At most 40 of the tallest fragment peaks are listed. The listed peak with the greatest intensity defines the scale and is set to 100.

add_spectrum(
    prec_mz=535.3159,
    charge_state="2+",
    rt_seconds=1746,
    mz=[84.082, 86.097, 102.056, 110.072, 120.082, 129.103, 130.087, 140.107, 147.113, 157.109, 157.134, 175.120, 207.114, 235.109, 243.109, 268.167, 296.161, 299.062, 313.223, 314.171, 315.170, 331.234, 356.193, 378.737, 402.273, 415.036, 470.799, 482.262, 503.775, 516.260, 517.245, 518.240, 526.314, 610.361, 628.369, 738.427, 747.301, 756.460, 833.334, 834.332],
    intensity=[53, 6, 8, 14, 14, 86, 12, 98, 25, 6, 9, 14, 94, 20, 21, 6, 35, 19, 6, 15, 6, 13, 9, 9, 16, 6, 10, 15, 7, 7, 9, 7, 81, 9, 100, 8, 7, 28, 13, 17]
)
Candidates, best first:
* EK[Propionyl]KPEAK[Propionyl]K (prob. 90%)
Calculated mass: 1068.6179 Da; Bonds covered: 6 of 7; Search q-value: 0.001; From protein: Large ribosomal subunit protein eL6 (RPL6, Q02878); Position in protein: 13-20; Taxon: Homo sapiens; Measured neutral mass: 1068.617 Da; Order not fixed by the main ion series: P4-E5
Ion assignments:
  147.113 y1
  331.234 y2
  402.273 y3
  628.369 y5
  756.460 y6
  378.737 y6(2+)
  470.799 y7(2+)
  314.171 b2
  129.103 y1-18
  130.087 y1-17
  313.223 y2-18
  610.361 y5-18
  296.161 b2-18
  102.056 a1
  526.314 prec-18(2+)
  482.262 int. PEAK[Propionyl]
  84.082 imm K-17

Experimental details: In terms of species, the sample is from Homo sapiens. Enzymatic digestion was performed using trypsin. Fragment spectra were generated by HCD and measured on Q Exactive HF.